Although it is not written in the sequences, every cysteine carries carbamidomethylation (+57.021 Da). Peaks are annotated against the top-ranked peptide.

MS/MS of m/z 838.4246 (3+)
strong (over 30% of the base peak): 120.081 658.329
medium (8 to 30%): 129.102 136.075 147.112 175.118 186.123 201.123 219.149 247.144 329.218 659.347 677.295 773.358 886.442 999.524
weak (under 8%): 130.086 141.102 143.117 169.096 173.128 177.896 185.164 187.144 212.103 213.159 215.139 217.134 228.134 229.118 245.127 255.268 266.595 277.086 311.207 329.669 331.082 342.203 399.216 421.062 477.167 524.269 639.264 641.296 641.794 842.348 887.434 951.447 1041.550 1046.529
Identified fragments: y1 175.118; y5 658.329; y5++ 329.669; y6 773.358; y7 886.442; y8 999.524; b3 329.218; b10 1041.550; b3-H2O 311.207; internal-LLD 342.203
Proposed peptides: {"KSIPASEQTVEDGATLLDPAWER": "high"}
Mods: none
Formula: C109H173N29O39
Backbone bonds with an ion: 7 of 22
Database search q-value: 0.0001
Order not shown by the fragments: K1-I3, P4-V10, E11-T15, P19-E22

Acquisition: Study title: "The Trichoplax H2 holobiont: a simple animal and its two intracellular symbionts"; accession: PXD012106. Sample origin: Trichoplax sp. H2. Conditions of this sample: material: whole animals. Peptides were produced with trypsin as the protease. Instrument: Q Exactive (fragmentation by HCD).